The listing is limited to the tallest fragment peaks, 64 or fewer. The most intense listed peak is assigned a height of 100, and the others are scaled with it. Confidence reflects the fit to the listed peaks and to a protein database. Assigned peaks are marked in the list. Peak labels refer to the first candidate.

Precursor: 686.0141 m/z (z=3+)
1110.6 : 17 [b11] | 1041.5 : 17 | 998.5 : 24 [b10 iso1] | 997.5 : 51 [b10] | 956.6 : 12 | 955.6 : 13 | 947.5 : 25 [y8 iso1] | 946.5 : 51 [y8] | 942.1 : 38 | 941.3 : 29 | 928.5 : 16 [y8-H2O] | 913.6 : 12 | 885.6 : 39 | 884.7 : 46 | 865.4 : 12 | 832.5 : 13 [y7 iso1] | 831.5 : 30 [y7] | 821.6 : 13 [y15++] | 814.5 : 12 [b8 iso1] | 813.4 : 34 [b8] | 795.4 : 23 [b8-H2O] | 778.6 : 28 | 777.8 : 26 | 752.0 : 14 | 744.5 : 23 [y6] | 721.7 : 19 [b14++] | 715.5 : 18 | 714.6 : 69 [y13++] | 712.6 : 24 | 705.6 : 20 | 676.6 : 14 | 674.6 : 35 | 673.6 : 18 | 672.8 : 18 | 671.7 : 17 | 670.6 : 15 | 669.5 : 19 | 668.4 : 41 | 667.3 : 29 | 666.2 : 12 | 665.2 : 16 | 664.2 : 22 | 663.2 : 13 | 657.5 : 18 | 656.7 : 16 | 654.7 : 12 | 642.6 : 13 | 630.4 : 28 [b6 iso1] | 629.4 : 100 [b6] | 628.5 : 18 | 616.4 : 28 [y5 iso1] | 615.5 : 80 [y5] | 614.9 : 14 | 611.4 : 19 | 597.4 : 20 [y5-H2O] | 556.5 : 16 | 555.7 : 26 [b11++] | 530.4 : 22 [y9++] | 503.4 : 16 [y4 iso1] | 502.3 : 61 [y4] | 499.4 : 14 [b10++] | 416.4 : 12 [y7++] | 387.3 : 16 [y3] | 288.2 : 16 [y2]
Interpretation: AN(deam)DIDVPSALIDSEIDVLR (very likely)
Modified residues: deamidation on N2
Chemical formula: C88H146N22O34
Calculated monoisotopic mass: 2055.0372 Da
Mass error: -8.1 ppm
Explained intensity: 54%
Precursor neutral mass: 2055.020 Da
Stretches of unproven order: A1-I4, D5-V6, P7-S8, A9-L10, L18-R19

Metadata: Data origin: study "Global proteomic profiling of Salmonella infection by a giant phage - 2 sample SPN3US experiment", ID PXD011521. For digestion, trypsin was used. Recorded on LTQ Orbitrap Velos. Fragments were measured at unit resolution, so match them within 0.5 m/z.